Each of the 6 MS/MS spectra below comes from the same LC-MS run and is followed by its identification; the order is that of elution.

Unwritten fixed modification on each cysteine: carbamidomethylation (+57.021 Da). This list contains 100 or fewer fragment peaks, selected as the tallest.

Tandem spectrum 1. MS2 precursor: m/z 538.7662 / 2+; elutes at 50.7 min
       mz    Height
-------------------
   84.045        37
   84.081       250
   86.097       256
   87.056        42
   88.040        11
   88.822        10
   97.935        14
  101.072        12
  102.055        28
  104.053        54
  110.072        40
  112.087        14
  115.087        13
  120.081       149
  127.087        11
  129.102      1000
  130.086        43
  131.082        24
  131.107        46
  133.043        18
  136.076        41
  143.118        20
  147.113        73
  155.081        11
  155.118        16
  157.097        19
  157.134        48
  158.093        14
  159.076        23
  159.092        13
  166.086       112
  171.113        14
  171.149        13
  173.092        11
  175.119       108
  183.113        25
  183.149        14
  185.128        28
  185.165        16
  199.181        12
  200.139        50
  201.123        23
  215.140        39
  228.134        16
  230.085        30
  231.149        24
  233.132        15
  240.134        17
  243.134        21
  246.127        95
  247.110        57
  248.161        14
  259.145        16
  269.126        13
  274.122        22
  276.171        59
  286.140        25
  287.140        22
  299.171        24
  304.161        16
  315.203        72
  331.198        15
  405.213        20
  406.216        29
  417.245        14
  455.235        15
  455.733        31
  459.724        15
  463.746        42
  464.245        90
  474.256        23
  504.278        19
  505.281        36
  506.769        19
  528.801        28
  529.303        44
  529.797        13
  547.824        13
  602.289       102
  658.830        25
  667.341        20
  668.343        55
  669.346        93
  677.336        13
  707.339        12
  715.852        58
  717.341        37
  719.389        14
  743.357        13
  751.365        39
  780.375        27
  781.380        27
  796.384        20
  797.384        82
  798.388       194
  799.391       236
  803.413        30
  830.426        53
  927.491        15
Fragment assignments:
129.10  y1-H2O
86.10  immonium L/I
84.08  immonium K-NH3
147.11  y1
315.20  y3
247.11  b2
104.05  immonium M
830.43  y8
200.14  y2-H2O
130.09  y1-NH3
84.05  immonium E-H2O
717.34  y7
102.06  immonium E
183.11  b2-CH4SO
201.12  y2-NH3
506.77  precursor-CH4SO++
88.04  immonium D
Interpretation: VM(ox)LGETDPAK [probable]
Molecular formula: C45H77N11O17S | Calculated mass: 1075.5220 Da | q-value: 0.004 | Protein match: Nucleoside diphosphate kinase (NEMVEDRAFT_v1g169568, A7SE68) | Observed mass: 1075.518 Da | Order not shown by the fragments: V1-M2, G4-D7, P8-A9

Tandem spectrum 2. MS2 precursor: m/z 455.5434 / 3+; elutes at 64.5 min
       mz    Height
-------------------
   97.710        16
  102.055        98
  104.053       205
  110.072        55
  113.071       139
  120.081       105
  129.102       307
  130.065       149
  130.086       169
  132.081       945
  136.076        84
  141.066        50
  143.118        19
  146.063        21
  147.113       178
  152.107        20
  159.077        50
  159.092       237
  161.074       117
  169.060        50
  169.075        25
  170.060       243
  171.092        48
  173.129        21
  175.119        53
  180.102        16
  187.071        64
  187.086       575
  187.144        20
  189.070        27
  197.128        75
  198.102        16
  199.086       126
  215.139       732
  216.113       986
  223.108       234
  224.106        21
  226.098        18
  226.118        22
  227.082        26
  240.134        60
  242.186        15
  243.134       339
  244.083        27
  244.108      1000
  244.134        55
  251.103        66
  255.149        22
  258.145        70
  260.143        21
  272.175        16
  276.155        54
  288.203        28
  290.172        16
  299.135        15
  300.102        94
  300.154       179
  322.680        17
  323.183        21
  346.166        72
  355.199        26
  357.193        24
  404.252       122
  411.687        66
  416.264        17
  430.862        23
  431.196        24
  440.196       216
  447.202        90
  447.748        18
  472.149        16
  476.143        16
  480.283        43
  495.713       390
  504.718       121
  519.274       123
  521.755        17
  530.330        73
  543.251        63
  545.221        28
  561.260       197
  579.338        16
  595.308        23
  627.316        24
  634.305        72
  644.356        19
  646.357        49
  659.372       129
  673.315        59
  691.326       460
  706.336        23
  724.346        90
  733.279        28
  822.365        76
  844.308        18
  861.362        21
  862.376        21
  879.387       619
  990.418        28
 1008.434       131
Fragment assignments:
244.11  b2
216.11  a2
215.14  int LE-CO
879.39  y8
691.33  y6
495.71  y9-H2O++
243.13  int LE
129.10  y1-H2O
159.09  immonium W
440.20  y8++
104.05  immonium M
561.26  y10++
300.15  int LEG
147.11  y1
130.09  y1-NH3
1008.43  y9
519.27  y4
404.25  y3
504.72  y9++
161.07  int GM-CO
102.06  immonium E
822.37  y7
346.17  y6++
634.31  y5
258.15  y2-H2O
411.69  y7++
187.07  int EG
543.25  b5
673.32  y6-H2O
276.16  y2
169.06  int EG-H2O
159.08  int EG-CO
990.42  y9-H2O
189.07  int GM
431.20  y8-H2O++
357.19  b3
260.14  y4++
226.10  b2-H2O
Interpretation: GWLEGMGDDKEK [secure]
Molecular formula: C58H89N15O21S | Calculated mass: 1363.6078 Da | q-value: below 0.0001 | Protein match: C2 domain-containing protein (NEMVEDRAFT_v1g98802, A7RZG6) | Observed mass: 1363.608 Da | Order not shown by the fragments: G1-W2

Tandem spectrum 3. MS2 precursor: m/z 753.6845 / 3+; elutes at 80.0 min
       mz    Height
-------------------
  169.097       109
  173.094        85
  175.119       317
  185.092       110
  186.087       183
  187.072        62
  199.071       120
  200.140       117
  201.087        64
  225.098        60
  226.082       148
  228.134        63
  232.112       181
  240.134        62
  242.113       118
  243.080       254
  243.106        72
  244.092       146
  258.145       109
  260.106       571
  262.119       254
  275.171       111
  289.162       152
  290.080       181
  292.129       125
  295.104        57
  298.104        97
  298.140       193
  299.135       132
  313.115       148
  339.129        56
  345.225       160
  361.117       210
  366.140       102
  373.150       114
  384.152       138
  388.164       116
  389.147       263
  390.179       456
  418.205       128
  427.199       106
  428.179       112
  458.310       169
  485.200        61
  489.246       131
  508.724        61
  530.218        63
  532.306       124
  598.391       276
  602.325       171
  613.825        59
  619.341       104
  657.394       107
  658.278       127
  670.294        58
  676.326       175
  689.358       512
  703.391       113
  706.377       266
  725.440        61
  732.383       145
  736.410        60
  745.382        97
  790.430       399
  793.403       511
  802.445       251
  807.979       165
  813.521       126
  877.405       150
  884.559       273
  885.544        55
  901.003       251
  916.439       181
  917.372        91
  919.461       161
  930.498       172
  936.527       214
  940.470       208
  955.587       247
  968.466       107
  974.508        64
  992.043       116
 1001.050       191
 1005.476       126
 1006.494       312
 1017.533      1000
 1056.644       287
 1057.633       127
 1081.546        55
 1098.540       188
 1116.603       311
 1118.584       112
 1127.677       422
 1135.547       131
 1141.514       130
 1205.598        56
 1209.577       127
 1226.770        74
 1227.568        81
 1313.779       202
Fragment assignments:
790.43  y7
175.12  y1
1006.49  y9
916.44  y17++
458.31  y4
919.46  y8
345.23  y3
299.14  b3
1135.55  y10
703.39  y6
428.18  b4
185.09  b2
485.20  b5
Interpretation: (ac)-AANEGVSHSTQESESNMLGLR [probable]
Molecular formula: C90H147N29O37S | Calculated mass: 2258.0233 Da | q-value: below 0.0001 | Protein match: Protein HTATIP2 (NEMVEDRAFT_v1g244837, A7SF50) | Observed mass: 2258.032 Da | Order not shown by the fragments: A1-A2, V6-Q11, N16-M17, G19-L20

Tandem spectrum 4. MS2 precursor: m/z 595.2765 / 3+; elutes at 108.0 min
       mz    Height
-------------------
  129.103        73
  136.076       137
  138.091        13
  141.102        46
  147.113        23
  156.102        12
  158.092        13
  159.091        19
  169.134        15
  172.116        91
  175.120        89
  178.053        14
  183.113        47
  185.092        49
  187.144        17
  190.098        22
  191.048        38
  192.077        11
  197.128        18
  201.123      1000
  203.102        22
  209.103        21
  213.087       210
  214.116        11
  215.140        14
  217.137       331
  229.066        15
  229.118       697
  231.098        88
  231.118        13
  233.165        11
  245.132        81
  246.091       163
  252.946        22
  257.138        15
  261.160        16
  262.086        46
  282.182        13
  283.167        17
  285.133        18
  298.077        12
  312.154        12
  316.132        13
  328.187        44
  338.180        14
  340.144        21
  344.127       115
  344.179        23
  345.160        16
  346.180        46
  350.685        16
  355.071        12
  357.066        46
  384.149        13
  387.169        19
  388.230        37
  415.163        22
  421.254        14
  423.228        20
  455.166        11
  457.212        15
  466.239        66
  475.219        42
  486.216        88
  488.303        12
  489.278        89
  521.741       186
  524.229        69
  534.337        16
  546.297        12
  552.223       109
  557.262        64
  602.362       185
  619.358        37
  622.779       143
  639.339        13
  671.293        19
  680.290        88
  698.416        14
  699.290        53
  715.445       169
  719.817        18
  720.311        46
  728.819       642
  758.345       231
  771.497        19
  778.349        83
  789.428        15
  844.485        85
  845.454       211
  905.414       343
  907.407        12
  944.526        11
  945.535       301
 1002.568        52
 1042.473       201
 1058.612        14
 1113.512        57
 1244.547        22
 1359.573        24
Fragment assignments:
201.12  a2
229.12  b2
728.82  y11++
905.41  y6
758.35  y5
213.09  int PD
1042.47  y7
521.74  y7++
622.78  y9++
136.08  immonium Y
344.13  int PDM
552.22  int PDMAH
175.12  y1
680.29  y10++
486.22  y11+++
778.35  y12++
466.24  y3
557.26  y8++
1113.51  y8
699.29  int PDMAHF
185.09  int PD-CO
720.31  y11-NH3++
328.19  b3
1359.57  y10
1244.55  y9
415.16  int PDMA
209.10  int AH
340.14  int MAH
671.29  y10-H2O++
197.13  int VP
719.82  y11-H2O++
285.13  int HF
169.13  int VP-CO
257.14  int HF-CO
338.18  y2
158.09  y1-NH3
312.15  int VPD
Interpretation: DLVPDMAHFYEQYR [secure]
Molecular formula: C81H114N20O24S | Calculated mass: 1782.8036 Da | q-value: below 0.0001 | Protein match: Succinate dehydrogenase [ubiquinone] iron-sulfur subunit, mitochondrial (NEMVEDRAFT_v1g181975, A7RU24) | Observed mass: 1782.808 Da | Order not shown by the fragments: D1-L2, Y10-E11

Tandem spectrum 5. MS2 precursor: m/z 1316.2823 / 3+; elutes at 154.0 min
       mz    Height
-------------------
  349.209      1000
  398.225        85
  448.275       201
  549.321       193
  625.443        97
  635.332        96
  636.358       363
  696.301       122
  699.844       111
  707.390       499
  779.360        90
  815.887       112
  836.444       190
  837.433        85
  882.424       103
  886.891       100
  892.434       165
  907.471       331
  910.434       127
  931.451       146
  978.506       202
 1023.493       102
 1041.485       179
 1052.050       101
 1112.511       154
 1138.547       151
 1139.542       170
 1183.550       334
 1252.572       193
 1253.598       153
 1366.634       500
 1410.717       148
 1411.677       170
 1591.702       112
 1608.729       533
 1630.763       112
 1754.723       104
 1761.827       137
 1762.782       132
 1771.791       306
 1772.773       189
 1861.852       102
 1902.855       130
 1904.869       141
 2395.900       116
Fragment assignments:
349.21  y3
1608.73  y15
1366.63  y13
707.39  y7
636.36  y6
1183.55  b11
907.47  y9
1771.79  y16
978.51  y10
448.28  y4
549.32  y5
1252.57  y12
836.44  y8
1041.49  b9
1139.54  y11 isotope
892.43  b8-H2O
1112.51  b10
1138.55  y11
1761.83  b16
1902.86  y17
910.43  b8
696.30  b6
1591.70  y15-NH3
815.89  b15++
1630.76  b15
779.36  b7-H2O
Interpretation: GHVTWDTLMAANLGYMVALMYNQNNCAAEASTVTTK [secure]
Molecular formula: C169H264N46O55S4 | Calculated mass: 3945.8158 Da | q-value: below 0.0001 | Observed mass: 3945.825 Da | Order not shown by the fragments: G1-D6, T7-L8, N12-Y15, V17-L19, N22-Q23, T34-K36

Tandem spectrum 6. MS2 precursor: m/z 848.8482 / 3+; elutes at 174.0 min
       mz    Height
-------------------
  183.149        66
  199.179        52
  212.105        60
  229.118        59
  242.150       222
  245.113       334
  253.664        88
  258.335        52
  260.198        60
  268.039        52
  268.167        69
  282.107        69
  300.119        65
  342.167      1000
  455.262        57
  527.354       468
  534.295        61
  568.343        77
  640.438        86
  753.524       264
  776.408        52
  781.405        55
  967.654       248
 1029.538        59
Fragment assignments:
527.35  y5
753.52  y7
967.65  y9
640.44  y6
568.34  b5
268.17  int IPG
260.20  y2
455.26  b4
Interpretation: LNNLLLEVETDPLITLIIPGIIK [probable]
Molecular formula: C119H206N26O34 | Calculated mass: 2543.5190 Da | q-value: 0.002 | Protein match: 26S proteasome non-ATPase regulatory subunit 5 (NEMVEDRAFT_v1g246485, A7SP09) | Observed mass: 2543.523 Da | Order not shown by the fragments: L1-L4, L6-I14, T15-L16, P19-I21, I22-K23

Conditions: The origin of the sample is Nematostella vectensis. The digestion used trypsin. Note that the data were acquired on Q Exactive with HCD fragmentation.